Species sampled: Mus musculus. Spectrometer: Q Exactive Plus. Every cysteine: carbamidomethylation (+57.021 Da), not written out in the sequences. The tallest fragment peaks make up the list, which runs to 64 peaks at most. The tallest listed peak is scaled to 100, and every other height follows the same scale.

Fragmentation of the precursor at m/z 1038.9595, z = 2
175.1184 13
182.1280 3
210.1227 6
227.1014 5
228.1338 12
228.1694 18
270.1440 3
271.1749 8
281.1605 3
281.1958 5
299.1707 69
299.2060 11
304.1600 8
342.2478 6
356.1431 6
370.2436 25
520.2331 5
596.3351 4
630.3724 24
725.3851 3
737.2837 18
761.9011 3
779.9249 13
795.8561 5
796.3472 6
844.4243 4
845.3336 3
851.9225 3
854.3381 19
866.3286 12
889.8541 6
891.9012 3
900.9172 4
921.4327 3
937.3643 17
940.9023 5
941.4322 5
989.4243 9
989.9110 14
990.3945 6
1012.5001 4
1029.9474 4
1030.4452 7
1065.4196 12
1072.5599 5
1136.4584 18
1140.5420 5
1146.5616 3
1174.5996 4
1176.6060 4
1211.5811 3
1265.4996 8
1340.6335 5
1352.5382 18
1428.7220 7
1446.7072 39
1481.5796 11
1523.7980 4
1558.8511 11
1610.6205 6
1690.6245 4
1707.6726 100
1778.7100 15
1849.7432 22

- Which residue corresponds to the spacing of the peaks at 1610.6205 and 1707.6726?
  The observed gap, 97.0521, agrees with the residue mass of proline (P), 97.0528.

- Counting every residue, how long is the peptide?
  It contains 19 residues.

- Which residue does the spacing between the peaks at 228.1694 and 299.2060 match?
  The interval measures 71.0366 and matches alanine (A), residue mass 71.0371.

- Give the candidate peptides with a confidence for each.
  VKAAPEESEAQAEGCSEER
Chance of being right: 0.99

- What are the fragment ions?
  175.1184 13 y1
182.1280 3 n/a
210.1227 6 n/a
227.1014 5 PE internal
228.1338 12 n/a
228.1694 18 b2
270.1440 3 n/a
271.1749 8 KAA internal
281.1605 3 n/a
281.1958 5 b3-H2O
299.1707 69 n/a
299.2060 11 b3
304.1600 8 y2
342.2478 6 a4
356.1431 6 PEE internal
370.2436 25 b4
520.2331 5 y4
596.3351 4 b6
630.3724 24 n/a
725.3851 3 b7
737.2837 18 y6
761.9011 3 n/a
779.9249 13 n/a
795.8561 5 n/a
796.3472 6 n/a
844.4243 4 n/a
845.3336 3 y15-H2O++
851.9225 3 n/a
854.3381 19 y15++
866.3286 12 y7
889.8541 6 y16++
891.9012 3 n/a
900.9172 4 n/a
921.4327 3 n/a
937.3643 17 y8
940.9023 5 n/a
941.4322 5 n/a
989.4243 9 y18++
989.9110 14 y18++ iso1
990.3945 6 n/a
1012.5001 4 b10
1029.9474 4 parent-H2O++
1030.4452 7 parent-NH3++
1065.4196 12 y9
1072.5599 5 n/a
1136.4584 18 y10
1140.5420 5 b11
1146.5616 3 n/a
1174.5996 4 n/a
1176.6060 4 n/a
1211.5811 3 b12
1265.4996 8 y11
1340.6335 5 b13
1352.5382 18 y12
1428.7220 7 n/a
1446.7072 39 n/a
1481.5796 11 y13
1523.7980 4 n/a
1558.8511 11 n/a
1610.6205 6 y14
1690.6245 4 y15-NH3
1707.6726 100 y15
1778.7100 15 y16
1849.7432 22 y17

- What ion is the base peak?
  At m/z 1707.6726: y15, corresponding to the last 15 residues (PEESEAQAEGCSEER), charge 1+.